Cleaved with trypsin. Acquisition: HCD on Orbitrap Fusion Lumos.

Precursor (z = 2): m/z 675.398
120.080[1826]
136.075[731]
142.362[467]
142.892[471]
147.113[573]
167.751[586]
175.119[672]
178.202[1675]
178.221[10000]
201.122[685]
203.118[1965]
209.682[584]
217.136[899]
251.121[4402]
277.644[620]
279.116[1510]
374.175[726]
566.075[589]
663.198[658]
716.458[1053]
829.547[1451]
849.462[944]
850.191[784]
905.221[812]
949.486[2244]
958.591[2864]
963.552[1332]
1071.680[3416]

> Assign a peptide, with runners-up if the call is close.
FMIELTK(+114.04)LLK 0.95

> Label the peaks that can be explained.
251.121 → a2+
1071.680 → y8+
958.591 → y7+
120.080 → imm F
279.116 → b2+
829.547 → y6+
716.458 → y5+
374.175 → internal MIE
147.113 → y1+

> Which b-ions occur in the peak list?
b2.

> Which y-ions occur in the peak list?
y1, y5, y6, y7 and y8.

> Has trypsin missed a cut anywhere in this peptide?
No, none.